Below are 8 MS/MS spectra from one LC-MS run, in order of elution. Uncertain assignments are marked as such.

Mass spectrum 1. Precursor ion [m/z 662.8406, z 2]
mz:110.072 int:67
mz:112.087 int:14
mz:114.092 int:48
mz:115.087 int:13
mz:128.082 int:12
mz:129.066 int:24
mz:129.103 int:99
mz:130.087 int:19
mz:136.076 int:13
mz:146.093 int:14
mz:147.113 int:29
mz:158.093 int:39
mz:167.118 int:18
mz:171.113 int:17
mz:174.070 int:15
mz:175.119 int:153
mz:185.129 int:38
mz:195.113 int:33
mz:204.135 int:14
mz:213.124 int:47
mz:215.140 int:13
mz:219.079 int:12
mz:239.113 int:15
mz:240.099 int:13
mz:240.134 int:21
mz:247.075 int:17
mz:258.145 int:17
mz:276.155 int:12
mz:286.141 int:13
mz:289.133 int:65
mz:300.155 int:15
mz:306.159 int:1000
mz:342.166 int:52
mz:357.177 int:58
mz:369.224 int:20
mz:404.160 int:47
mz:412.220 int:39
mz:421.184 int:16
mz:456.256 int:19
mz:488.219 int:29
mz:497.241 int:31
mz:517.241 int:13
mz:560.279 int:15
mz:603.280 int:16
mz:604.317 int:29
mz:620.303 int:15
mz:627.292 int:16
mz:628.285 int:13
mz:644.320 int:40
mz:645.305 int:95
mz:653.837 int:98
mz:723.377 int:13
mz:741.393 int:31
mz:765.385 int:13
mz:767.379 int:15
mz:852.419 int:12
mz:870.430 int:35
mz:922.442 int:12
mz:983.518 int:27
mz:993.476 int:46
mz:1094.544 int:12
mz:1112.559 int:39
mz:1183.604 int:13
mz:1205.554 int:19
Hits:
1. [+42.0106]-VAEIEHAEKEK [strong]
Elemental formula: C57H93N15O21 | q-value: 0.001 | Organism: Homo sapiens | Precursor neutral mass: 1323.667 Da | Order taken from the database: H6-K9
Interpreted peaks: [(110.072, "imm H"), (114.092, "a1"), (129.103, "y1-H2O"), (130.087, "y1-NH3"), (147.113, "y1"), (185.129, "a2"), (195.113, "b2-H2O"), (213.124, "b2"), (258.145, "y2-H2O"), (276.155, "y2"), (342.166, "b3"), (653.837, "precursor-H2O++"), (723.377, "y6-H2O"), (741.393, "y6"), (852.419, "y7-H2O"), (870.430, "y7"), (983.518, "y8"), (1094.544, "y9-H2O"), (1112.559, "y9"), (1183.604, "y10")]

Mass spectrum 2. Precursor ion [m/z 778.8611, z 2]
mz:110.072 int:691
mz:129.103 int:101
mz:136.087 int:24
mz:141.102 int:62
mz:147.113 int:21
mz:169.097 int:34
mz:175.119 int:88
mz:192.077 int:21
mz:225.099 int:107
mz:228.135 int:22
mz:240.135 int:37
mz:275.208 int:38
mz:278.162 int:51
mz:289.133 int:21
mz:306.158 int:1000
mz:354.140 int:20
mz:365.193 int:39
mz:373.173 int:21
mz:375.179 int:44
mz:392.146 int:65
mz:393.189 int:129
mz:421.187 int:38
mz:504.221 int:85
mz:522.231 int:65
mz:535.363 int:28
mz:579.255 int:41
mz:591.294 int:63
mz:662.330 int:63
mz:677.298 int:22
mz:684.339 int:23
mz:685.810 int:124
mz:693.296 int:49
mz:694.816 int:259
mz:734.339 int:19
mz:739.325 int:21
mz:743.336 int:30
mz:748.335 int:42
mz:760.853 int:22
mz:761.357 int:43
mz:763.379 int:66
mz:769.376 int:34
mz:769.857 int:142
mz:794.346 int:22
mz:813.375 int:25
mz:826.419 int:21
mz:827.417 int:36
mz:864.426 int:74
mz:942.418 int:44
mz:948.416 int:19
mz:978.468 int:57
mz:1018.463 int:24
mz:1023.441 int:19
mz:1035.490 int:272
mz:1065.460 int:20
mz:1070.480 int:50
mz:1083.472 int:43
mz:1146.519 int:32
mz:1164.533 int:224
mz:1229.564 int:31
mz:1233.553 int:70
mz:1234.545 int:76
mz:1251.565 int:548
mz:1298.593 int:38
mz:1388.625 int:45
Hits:
1. [+26.0157]-AAHSEGNTTAGLDMR [strong]
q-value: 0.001 | Organism: Homo sapiens | Precursor neutral mass: 1555.708 Da | Order taken from the database: A1-A2
Interpreted peaks: [(110.072, "imm H"), (141.102, "a2"), (169.097, "b2"), (175.119, "y1"), (225.099, "internal-HS"), (278.162, "a3"), (289.133, "y2-NH3"), (306.158, "b3"), (354.140, "internal-HSE"), (365.193, "a4"), (375.179, "b4-H2O"), (393.189, "b4"), (421.187, "y3"), (504.221, "b5-H2O"), (522.231, "b5"), (579.255, "b6"), (591.294, "y5"), (662.330, "y6"), (685.810, "y13-H2O++"), (693.296, "b7"), (694.816, "y13++"), (763.379, "y7"), (769.857, "precursor-H2O++"), (794.346, "b8"), (864.426, "y8"), (948.416, "b10-H2O"), (978.468, "y9"), (1018.463, "y10-NH3"), (1023.441, "b11"), (1035.490, "y10"), (1146.519, "y11-H2O"), (1164.533, "y11"), (1233.553, "b13-H2O"), (1234.545, "b13-NH3"), (1251.565, "b13"), (1388.625, "y13")]

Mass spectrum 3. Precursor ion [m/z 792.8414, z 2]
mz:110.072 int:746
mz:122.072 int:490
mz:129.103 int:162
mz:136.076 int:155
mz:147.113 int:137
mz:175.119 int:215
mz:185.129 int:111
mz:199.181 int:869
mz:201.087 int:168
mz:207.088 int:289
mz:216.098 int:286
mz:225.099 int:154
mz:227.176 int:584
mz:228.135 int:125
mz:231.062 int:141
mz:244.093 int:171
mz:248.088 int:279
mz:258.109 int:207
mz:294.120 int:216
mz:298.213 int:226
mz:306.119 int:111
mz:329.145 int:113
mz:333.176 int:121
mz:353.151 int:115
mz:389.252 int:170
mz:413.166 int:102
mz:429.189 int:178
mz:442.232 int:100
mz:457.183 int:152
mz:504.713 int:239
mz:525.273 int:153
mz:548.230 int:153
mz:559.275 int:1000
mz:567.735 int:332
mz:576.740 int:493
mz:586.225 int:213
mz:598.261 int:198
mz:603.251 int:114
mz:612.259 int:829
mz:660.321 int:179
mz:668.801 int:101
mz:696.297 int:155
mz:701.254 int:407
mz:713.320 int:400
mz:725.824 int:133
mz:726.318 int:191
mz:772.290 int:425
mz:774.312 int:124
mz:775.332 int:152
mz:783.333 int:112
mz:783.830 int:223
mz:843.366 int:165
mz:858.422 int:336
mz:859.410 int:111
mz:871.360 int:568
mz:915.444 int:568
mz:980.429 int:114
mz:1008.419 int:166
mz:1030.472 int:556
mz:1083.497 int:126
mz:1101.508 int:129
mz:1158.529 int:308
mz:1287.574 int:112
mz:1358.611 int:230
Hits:
1. NEEEN[+0.9840]ENSISQYK [very weak]
2. NEEENEN[+0.9840]SISQYK [very weak]
These differ only in where the modification sits.
Precursor neutral mass: 1583.668 Da
Interpreted peaks, assuming the first: [(129.103, "y1-H2O"), (136.076, "imm Y"), (147.113, "y1"), (216.098, "a2"), (244.093, "b2"), (525.273, "y4"), (598.261, "y10-NH3++"), (783.830, "precursor-H2O++"), (1083.497, "y9")]

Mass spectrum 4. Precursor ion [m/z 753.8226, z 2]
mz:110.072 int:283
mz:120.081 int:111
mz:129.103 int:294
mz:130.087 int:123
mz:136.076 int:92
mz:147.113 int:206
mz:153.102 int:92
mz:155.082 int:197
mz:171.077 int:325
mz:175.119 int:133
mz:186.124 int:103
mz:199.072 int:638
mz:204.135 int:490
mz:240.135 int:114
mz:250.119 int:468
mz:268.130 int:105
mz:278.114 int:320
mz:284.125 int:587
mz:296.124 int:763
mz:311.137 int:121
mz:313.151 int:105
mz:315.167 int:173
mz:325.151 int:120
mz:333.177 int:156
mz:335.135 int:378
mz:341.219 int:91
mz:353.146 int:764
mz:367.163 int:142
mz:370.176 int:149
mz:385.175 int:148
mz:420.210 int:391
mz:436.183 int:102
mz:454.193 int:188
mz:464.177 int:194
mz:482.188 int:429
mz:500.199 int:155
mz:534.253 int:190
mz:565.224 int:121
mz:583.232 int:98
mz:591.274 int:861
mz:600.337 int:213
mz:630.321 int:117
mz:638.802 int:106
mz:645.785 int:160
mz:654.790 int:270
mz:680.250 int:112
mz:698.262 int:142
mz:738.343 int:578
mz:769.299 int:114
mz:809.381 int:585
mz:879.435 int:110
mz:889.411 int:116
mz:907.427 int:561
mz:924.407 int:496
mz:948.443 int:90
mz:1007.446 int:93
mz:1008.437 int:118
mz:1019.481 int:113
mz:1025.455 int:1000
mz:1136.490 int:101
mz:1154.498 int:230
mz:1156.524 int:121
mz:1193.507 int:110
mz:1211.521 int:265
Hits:
1. [+26.0157]-DGPGETDAFGNSEGK [strong]
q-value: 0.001 | Organism: Homo sapiens | Precursor neutral mass: 1505.631 Da | Order taken from the database: D1-G2
Interpreted peaks: [(120.081, "imm F"), (129.103, "y1-H2O"), (130.087, "y1-NH3"), (147.113, "y1"), (155.082, "internal-GP"), (171.077, "a2"), (186.124, "y2-H2O"), (199.072, "b2"), (204.135, "y2"), (268.130, "a3"), (278.114, "b3-H2O"), (284.125, "internal-PGE"), (296.124, "b3"), (315.167, "y3-H2O"), (325.151, "a4"), (333.177, "y3"), (335.135, "b4-H2O"), (353.146, "b4"), (385.175, "internal-PGET"), (420.210, "y4"), (454.193, "y9-NH3++"), (464.177, "b5-H2O"), (482.188, "b5"), (500.199, "internal-PGETD"), (534.253, "y5"), (565.224, "b6-H2O"), (583.232, "b6"), (591.274, "y6"), (645.785, "y13-H2O++"), (654.790, "y13++"), (680.250, "b7-H2O"), (698.262, "b7"), (738.343, "y7"), (769.299, "b8"), (809.381, "y8"), (924.407, "y9"), (1007.446, "y10-H2O"), (1008.437, "y10-NH3"), (1025.455, "y10"), (1136.490, "y11-H2O"), (1154.498, "y11"), (1193.507, "y12-H2O"), (1211.521, "y12")]

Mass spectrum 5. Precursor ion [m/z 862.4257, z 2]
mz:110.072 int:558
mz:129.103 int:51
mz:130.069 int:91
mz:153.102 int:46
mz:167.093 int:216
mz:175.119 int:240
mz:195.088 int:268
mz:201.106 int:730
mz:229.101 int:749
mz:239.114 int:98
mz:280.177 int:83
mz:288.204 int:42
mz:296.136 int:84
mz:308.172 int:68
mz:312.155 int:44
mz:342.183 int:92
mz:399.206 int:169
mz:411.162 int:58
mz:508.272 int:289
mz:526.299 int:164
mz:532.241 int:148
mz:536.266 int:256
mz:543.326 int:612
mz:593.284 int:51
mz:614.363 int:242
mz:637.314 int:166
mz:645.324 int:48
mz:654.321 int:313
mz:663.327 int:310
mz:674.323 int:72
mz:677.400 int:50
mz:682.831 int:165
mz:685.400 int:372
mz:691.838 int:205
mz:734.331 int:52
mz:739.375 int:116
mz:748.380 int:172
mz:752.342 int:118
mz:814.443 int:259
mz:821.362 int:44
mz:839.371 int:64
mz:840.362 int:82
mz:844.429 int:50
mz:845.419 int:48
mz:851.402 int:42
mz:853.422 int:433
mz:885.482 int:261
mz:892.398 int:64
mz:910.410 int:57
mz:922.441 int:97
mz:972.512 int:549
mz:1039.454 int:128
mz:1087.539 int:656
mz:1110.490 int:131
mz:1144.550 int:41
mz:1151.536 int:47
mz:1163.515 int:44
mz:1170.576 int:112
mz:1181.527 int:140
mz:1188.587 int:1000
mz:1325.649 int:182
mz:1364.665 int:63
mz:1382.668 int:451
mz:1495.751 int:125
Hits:
1. [+26.0157]-AMIGHTDSAEAAPGTIR [strong]
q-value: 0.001 | Organism: Homo sapiens | Precursor neutral mass: 1722.837 Da | Order taken from the database: A1-M2, P13-T15
Interpreted peaks: [(110.072, "imm H"), (167.093, "internal-GH-CO"), (175.119, "y1"), (195.088, "internal-GH"), (201.106, "a2"), (229.101, "b2"), (239.114, "internal-HT"), (288.204, "y2"), (296.136, "internal-GHT"), (308.172, "internal-IGH"), (342.183, "b3"), (399.206, "b4"), (411.162, "internal-GHTD"), (508.272, "a5"), (526.299, "y5-NH3"), (536.266, "b5"), (543.326, "y5"), (614.363, "y6"), (637.314, "b6"), (654.321, "y13-H2O++"), (663.327, "y13++"), (682.831, "y14-H2O++"), (685.400, "y7"), (691.838, "y14++"), (734.331, "b7-H2O"), (739.375, "y15-H2O++"), (748.380, "y15++"), (752.342, "b7"), (814.443, "y8"), (821.362, "b8-H2O"), (839.371, "b8"), (853.422, "precursor-H2O++"), (885.482, "y9"), (892.398, "b9-H2O"), (910.410, "b9"), (972.512, "y10"), (1039.454, "b10"), (1087.539, "y11"), (1110.490, "b11"), (1163.515, "b12-H2O"), (1170.576, "y12-H2O"), (1181.527, "b12"), (1188.587, "y12"), (1325.649, "y13"), (1364.665, "y14-H2O"), (1382.668, "y14"), (1495.751, "y15")]

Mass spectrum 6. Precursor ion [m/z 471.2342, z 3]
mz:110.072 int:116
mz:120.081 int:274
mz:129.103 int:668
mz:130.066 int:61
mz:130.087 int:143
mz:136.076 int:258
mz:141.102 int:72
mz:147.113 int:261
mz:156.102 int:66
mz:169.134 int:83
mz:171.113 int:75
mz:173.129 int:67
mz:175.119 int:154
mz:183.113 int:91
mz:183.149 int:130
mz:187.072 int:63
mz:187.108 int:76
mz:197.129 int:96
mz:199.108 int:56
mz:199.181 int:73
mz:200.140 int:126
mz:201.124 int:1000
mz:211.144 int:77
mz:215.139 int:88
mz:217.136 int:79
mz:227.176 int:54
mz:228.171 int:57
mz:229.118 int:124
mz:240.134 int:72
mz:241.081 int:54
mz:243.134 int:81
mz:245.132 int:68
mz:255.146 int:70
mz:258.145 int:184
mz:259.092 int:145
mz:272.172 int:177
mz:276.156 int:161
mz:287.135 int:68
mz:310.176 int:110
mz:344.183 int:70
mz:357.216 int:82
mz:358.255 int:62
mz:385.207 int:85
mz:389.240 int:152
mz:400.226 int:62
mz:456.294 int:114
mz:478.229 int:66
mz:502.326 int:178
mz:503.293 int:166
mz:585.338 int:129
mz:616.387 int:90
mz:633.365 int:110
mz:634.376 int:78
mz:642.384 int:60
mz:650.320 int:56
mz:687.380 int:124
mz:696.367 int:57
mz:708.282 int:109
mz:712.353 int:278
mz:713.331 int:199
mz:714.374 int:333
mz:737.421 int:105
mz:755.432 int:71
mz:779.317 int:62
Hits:
1. KSFN[+0.9840]DDAMLIEK [strong]
Elemental formula: C61H98N14O22S | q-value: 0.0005 | Organism: Homo sapiens | Precursor neutral mass: 1410.681 Da | Order taken from the database: K1-N4
Interpreted peaks: [(120.081, "imm F"), (129.103, "y1-H2O"), (130.066, "y2-NH3++"), (130.087, "y1-NH3"), (147.113, "y1"), (199.108, "b2-NH3"), (258.145, "y2-H2O"), (276.156, "y2"), (389.240, "y3"), (478.229, "b4"), (502.326, "y4"), (633.365, "y5"), (687.380, "y6-NH3"), (708.282, "b6"), (779.317, "b7")]

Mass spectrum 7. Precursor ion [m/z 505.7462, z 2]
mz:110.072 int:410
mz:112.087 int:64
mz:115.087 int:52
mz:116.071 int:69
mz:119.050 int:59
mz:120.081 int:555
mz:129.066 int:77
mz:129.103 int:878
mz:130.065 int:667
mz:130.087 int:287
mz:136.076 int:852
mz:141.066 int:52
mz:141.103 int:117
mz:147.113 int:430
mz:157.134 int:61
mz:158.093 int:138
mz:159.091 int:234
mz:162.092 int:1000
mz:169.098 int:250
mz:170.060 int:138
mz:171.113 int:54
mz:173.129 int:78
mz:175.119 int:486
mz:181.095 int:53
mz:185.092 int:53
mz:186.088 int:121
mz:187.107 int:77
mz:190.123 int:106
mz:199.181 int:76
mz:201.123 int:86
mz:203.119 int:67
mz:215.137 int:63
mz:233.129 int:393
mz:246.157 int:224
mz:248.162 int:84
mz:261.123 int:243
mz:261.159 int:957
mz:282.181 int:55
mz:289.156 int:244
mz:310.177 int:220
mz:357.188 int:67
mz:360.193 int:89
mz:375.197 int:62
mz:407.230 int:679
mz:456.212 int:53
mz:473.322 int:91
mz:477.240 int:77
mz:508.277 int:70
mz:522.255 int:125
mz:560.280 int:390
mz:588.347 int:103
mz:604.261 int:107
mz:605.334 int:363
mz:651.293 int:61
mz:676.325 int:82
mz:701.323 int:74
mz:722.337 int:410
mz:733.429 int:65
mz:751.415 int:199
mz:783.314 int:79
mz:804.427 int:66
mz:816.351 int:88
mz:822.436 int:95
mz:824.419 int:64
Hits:
1. [+26.0157]-VYAEDPYK [moderate]
Precursor neutral mass: 1009.478 Da
Interpreted peaks: [(129.103, "y1-H2O"), (130.087, "y1-NH3"), (136.076, "imm Y"), (147.113, "y1"), (261.159, "a2"), (289.156, "b2"), (310.177, "y2"), (360.193, "b3"), (407.230, "y3"), (522.255, "y4"), (604.261, "b5"), (722.337, "y6")]

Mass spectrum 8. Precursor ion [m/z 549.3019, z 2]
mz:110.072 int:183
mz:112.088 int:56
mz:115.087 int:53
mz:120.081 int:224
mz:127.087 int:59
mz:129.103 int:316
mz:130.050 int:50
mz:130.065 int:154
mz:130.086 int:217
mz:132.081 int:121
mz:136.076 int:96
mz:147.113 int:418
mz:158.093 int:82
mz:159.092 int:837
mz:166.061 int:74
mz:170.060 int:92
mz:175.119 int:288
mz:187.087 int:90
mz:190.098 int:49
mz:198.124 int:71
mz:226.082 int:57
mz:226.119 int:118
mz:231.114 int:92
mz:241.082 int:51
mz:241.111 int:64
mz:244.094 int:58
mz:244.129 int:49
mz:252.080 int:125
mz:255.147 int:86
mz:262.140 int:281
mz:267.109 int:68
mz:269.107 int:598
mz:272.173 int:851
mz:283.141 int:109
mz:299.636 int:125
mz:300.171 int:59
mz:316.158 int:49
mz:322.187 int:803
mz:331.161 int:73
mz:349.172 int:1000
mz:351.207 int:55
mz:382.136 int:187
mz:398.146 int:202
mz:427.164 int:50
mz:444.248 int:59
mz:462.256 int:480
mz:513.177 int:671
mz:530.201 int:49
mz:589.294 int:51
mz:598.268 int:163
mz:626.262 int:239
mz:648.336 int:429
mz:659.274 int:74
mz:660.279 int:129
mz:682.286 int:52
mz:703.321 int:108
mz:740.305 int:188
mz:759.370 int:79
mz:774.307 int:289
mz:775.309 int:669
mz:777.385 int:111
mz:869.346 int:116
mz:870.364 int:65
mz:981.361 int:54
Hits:
1. [+26.0157]-QAGLLTTDPR [weak]
Precursor neutral mass: 1096.589 Da
Interpreted peaks: [(112.088, "imm R-NH3"), (127.087, "a1"), (158.093, "y1-NH3"), (175.119, "y1"), (198.124, "a2"), (226.119, "b2"), (255.147, "a3"), (272.173, "y2"), (283.141, "b3"), (589.294, "y5")]

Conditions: The sample is from Homo sapiens. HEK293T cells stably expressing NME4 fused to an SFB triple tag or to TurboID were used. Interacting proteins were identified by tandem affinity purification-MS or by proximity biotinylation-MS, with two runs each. Conditions of this sample: strain: HEK293T; material: cells; treatment: bait: NME4. Cleavage enzyme: trypsin. MS instrument: Q Exactive HF | fragmentation: HCD.